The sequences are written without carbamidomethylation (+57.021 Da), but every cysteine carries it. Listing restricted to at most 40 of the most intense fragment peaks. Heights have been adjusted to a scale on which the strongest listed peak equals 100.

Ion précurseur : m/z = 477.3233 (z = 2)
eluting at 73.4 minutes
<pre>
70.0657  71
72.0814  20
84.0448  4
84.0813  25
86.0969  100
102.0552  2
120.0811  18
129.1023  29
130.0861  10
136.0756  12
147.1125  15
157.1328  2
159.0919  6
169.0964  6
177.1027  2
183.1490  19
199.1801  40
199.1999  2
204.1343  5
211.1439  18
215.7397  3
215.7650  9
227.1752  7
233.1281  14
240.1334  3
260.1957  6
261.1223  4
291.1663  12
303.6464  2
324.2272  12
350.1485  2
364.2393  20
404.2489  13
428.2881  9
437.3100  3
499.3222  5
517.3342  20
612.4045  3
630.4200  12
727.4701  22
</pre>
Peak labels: 147.1125 is y1 +K, 204.1343 is y2 +G, 291.1663 is y3 +S, 404.2489 is y4 +L, 517.3342 is y5 +I, 630.4200 is y6 +L, 727.4701 is y7 +P, 364.2393 is y7++, 227.1752 is b2 +LI, 324.2272 is b3 +P, 437.3100 is b4 +L, 129.1023 is y1-H2O, 130.0861 is y1-NH3, 499.3222 is y5-H2O, 612.4045 is y6-H2O, 199.1801 is a2, 183.1490 is internal-IP-CO, 211.1439 is internal-IP, 70.0657 is immonium P, 84.0813 is immonium K-NH3, 86.0969 is immonium L/I
Candidate peptides:
1. LIPLILSGK (99%)
Monoisotopic mass: 952.6321 Da
Backbone bonds with an ion: 7 of 8
Source protein: DEAD-box ATP-dependent RNA helicase CshB (cshB, A0AAX1JZX5)
Organism: Streptococcus mutans
Stretches of unproven order: none

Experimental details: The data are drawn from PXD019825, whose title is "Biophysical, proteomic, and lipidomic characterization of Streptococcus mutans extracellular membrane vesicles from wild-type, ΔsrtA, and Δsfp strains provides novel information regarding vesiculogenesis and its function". Sample from Streptococcus mutans serotype C. Sample details: material: cytoplasmic membrane; medium: Terleckyj defined medium; genotype: srtA deletion. Protease for the digest: trypsin. Spectra were acquired on Q Exactive HF.